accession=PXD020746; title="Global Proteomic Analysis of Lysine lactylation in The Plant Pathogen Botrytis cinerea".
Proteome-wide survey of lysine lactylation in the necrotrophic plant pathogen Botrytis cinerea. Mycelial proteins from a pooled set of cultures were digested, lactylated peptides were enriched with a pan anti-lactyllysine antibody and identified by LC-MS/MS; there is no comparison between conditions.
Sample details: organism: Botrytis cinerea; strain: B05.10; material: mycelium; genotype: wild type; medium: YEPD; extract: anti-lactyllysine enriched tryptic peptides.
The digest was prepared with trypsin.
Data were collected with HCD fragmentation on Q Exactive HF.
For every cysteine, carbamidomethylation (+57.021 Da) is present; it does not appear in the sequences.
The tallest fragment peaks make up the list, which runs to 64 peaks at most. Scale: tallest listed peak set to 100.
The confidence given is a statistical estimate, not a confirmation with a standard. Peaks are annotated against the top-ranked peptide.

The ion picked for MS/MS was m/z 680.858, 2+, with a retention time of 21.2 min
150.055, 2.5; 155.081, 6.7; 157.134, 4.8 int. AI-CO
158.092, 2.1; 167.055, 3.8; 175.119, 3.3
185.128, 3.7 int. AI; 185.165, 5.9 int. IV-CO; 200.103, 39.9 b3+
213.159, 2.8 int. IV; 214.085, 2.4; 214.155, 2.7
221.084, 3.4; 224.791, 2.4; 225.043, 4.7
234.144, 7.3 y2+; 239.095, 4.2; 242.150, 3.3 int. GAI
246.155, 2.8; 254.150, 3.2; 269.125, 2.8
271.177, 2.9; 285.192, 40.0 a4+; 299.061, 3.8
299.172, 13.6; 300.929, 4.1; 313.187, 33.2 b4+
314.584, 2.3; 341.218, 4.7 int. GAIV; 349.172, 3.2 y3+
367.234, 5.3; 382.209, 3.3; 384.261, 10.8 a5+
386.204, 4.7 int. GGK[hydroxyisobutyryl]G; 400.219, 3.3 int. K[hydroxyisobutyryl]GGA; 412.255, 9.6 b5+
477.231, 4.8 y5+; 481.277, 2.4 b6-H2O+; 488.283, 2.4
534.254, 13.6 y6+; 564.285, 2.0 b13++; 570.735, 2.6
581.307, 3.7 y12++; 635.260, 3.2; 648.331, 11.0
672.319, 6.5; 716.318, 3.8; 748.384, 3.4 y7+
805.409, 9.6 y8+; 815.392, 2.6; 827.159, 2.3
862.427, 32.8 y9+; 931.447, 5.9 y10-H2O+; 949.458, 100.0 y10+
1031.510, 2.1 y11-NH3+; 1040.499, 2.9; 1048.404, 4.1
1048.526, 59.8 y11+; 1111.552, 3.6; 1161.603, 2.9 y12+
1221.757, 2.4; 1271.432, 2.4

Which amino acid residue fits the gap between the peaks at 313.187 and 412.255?
A gap of 99.068 fits valine (V), residue mass 99.068.

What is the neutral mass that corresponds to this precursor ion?
The neutral mass is 1359.701 Da, from (m/z − 1.00728) × 2.

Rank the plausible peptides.
AGAIVSGGK[hydroxyisobutyryl]GGADSK - good, 90%

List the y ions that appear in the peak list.
y2, y3, y5, y6, y7, y8, y9, y10, y11 and y12.

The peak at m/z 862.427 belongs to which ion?
The signal at m/z 862.427 is annotated y9+: the last 9 residues (GGKGGADSK), charge 1+.

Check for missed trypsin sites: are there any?
Missed sites: 0.

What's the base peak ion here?
The ion at m/z 949.458 is y10+, corresponding to the last 10 residues (SGGKGGADSK), charge 1+.